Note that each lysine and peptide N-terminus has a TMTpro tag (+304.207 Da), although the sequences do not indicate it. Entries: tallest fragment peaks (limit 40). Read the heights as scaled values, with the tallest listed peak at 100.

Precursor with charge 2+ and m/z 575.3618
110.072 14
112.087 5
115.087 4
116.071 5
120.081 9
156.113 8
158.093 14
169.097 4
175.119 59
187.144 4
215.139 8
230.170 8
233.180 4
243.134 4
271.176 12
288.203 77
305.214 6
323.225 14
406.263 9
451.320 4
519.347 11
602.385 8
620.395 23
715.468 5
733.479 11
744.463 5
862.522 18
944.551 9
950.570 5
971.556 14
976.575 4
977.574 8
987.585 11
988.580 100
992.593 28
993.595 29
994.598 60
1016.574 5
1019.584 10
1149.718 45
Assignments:
112.087 → imm(R-NH3)
158.093 → y1-NH3
175.119 → y1
271.176 → y2-NH3
288.203 → y2
305.214 → cleaved tag
406.263 → b1
519.347 → b2
602.385 → b3-H2O
620.395 → b3
715.468 → b4-H2O
733.479 → b4
744.463 → y6
862.522 → b5
1149.718 → p
Proposed sequence: TLTIELR (confident)
Modified residues: only the fixed ones
Calculated mass: 1148.7090 Da
Mass error: +0.1 ppm
Taxon: Homo sapiens
Precursor neutral mass: 1148.709 Da
Residues whose order the peaks leave open: none

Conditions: organism=Homo sapiens. The proteins had been digested by trypsin. Spectrometer: Q Exactive HF-X. Fragments with a clear isotope pattern were recalculated as singly charged ions.